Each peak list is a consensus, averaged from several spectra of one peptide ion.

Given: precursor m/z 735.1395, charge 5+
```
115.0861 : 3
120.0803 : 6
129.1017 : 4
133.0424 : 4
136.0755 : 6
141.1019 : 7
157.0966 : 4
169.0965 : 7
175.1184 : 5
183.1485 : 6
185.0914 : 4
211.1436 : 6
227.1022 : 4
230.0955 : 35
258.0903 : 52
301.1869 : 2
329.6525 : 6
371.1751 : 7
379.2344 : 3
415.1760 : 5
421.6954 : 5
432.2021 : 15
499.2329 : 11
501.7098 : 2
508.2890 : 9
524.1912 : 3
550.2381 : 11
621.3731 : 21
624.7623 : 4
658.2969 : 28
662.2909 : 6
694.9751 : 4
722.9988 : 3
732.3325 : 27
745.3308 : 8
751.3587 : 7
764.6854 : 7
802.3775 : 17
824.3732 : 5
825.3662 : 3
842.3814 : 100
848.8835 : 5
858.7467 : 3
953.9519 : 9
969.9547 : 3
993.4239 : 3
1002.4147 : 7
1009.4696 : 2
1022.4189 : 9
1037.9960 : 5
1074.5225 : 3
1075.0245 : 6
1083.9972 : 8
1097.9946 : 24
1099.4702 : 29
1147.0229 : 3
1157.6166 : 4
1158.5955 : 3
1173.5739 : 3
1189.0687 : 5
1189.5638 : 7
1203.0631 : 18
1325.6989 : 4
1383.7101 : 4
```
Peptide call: PC(cam)LQPC(cam)EHPEPC(cam)PRPEPIPLPAPC(cam)PSPEPC(cam)R
How sure: near certain
PTMs: carbamidomethylation on C2, carbamidomethylation on C6, carbamidomethylation on C12, carbamidomethylation on C24 and carbamidomethylation on C30
Chemical formula: C157H243N45O47S5
Calculated mass: 3670.6612 Da
Intensity explained: 77%
Protein: Keratinocyte proline-rich protein (KPRP, Q5T749)
Position in protein: 462-492
Taxon: Homo sapiens
Fragment ions:
175.12,y1
432.20,y3
658.30,y5
329.65,y5(2+)
745.33,y6
842.38,y7
421.70,y7(2+)
1002.41,y8
501.71,y8(2+)
1099.47,y9
550.24,y9(2+)
258.09,b2
371.18,b3
499.23,b4
1022.42,b8
624.76,b10(2+)
662.29,b16(3+)
1097.99,b18(2+)
732.33,b18(3+)
764.69,b19(3+)
1203.06,b20(2+)
802.38,b20(3+)
415.18,y3-NH3
824.37,y7-H2O
230.10,a2
141.10,internal-PA-CO
157.10,internal-PS-CO
169.10,internal-PA
183.15,internal-PI-CO
185.09,internal-PS
211.14,internal-PI
227.10,internal-PE
379.23,internal-PLPA
524.19,internal-PC(cam)EH
133.04,Imm-C(cam)
825.37,y7-H2O iso1

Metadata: Taxon: Homo sapiens. Fragmentation by HCD.